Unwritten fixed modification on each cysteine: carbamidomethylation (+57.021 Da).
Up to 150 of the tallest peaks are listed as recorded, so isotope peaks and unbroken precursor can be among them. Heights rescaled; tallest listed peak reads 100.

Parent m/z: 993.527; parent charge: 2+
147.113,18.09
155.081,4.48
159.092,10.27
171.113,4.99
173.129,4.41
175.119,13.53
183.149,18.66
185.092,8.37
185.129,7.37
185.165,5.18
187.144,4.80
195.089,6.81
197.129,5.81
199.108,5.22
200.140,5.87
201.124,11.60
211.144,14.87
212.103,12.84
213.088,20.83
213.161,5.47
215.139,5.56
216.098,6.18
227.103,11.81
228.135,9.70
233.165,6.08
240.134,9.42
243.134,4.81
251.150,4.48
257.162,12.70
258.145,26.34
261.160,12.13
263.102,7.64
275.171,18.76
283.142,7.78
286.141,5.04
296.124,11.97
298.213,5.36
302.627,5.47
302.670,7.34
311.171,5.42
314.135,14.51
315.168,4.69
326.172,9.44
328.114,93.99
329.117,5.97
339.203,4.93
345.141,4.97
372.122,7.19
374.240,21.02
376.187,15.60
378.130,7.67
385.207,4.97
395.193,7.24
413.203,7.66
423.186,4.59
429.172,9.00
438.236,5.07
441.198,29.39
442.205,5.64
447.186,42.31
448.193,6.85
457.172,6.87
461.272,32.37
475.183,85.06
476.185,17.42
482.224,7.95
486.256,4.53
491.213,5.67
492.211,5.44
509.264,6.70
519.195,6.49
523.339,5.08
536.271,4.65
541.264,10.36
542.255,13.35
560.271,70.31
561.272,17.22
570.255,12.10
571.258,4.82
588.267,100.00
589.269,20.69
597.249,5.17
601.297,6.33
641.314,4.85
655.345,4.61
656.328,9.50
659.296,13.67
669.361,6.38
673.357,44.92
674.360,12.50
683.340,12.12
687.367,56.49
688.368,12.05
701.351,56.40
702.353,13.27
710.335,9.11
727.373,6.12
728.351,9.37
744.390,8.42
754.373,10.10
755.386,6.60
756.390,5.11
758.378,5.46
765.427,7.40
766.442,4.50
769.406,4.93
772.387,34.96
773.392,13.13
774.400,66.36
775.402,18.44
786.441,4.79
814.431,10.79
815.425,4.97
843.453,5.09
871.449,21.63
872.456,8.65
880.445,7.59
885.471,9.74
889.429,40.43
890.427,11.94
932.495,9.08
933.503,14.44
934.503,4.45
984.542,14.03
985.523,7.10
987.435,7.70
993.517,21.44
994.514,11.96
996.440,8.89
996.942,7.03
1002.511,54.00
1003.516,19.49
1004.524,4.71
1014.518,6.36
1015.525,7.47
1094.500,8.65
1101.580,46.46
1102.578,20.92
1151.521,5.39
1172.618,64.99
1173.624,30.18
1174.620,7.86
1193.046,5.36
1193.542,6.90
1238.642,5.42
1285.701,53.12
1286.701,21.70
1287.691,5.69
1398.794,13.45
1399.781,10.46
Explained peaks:
  147.113 y1 +K
  275.171 y2 +Q
  374.240 y3 +V
  461.272 y4 +S
  687.367 y6 +PE
  774.400 y7 +S
  889.429 y8 +D
  1002.511 y9 +L
  1101.580 y10 +V
  1172.618 y11 +A
  1285.701 y12 +L
  1398.794 y13 +I
  211.144 b2 +IP
  326.172 b3 +D
  441.198 b4 +D
  588.267 b5 +F
  701.351 b6 +I
  814.431 b7 +L
  885.471 b8 +A
  984.542 b9 +V
  257.162 y2-18
  258.145 y2-17
  669.361 y6-18
  423.186 b4-18
  570.255 b5-18
  683.340 b6-18
  183.149 a2
  413.203 a4
  560.271 a5
  673.357 a6
  786.441 a7
  171.113 int(AV)
  185.092 int(SP)
  185.129 int(LA)
  185.165 int(VL-28)
  199.108 int(PE-28)
  200.140 int(VQ-28)
  213.088 int(PD)
  213.161 int(VL)
  227.103 int(PE)
  228.135 int(VQ)
  233.165 int(FI-28)
  261.160 int(FI)
  263.102 int(DF)
  296.124 int(SPE-18)
  298.213 int(ILA)
  314.135 int(SPE)
  315.168 int(SVQ)
  328.114 int(PDD)
  376.187 int(DFI)
  378.130 int(DDF)
  475.183 int(PDDF)
  491.213 int(DDFI)
  541.264 int(PESVQ)
  329.117 int(PDD)+i
  442.205 b4+i
  476.185 int(PDDF)+i
  561.272 a5+i
  571.258 b5-18+i
  589.269 b5+i
  674.360 a6+i
  688.368 y6+i
  702.353 b6+i
  775.402 y7+i
  890.427 y8+i
  1003.516 y9+i
  1004.524 y9+2i
  1102.578 y10+i
  1173.624 y11+i
  1174.620 y11+2i
  1286.701 y12+i
Call: IPDDFILAVLDSPESVQK
Conf.: 99%
Could also be: nothing close
Chemical formula: C90H144N20O30
Matched intensity: 70%
Cleavages seen: 15 of 17
From protein: RBR-type E3 ubiquitin transferase (EmuJ_001177850, A0A068XYB1)
Position in protein: 225-242
Species: Echinococcus multilocularis

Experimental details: The origin of the sample is Echinococcus multilocularis. Experimental condition: material: metacestode vesicle tissue; method: nanoLC C18, Q Exactive, data-dependent label-free. Enzyme used for proteolysis: trypsin. Tandem mass spectra were obtained by HCD.